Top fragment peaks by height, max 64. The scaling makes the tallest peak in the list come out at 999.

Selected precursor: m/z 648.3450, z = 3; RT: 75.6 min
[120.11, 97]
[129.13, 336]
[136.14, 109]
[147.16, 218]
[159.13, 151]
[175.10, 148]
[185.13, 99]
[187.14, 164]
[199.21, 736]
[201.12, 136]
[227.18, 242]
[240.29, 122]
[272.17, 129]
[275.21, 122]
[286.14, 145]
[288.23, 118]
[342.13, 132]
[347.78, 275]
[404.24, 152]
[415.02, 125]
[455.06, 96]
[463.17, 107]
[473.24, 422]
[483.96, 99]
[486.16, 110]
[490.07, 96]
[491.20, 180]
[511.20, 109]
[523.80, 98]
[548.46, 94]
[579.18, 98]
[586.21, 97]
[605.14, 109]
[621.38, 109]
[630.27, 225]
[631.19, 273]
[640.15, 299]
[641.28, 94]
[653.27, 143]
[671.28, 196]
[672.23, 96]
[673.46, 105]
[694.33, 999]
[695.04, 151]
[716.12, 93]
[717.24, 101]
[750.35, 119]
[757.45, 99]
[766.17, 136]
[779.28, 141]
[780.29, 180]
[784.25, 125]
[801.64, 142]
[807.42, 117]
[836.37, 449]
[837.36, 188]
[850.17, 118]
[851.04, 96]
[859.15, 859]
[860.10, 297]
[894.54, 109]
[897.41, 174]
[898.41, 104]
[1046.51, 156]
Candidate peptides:
1) IIDAVEKQPLSSNMIER | secure, 99%
Modifications: none; Error: -3.2 ppm; Protein's organism: Mus musculus; Observed mass: 1942.013 Da
Ion assignments: 175.10 -> y1, 199.21 -> a2, 227.18 -> b2, 286.14 -> y2-H2O, 342.13 -> b3, 523.80 -> y9++, 766.17 -> y13++, 801.64 -> y14++, 836.37 -> y7, 837.36 -> y7 isotope, 859.15 -> y15++, 897.41 -> b8, 898.41 -> b8 isotope, 1046.51 -> y9

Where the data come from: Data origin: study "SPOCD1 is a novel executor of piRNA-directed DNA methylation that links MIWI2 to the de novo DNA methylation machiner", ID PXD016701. The sample under study is from Mus musculus. Conditions of this sample: material: foetal testis; time: embryonic day 16.5; genotype: wild type; treatment: benzonase; extract: anti-HA immunoprecipitation. Proteolysis: trypsin. Precursors were fragmented using HCD; instrument: Orbitrap Fusion Lumos. Fragment masses are of low resolution, good to about 0.5 m/z.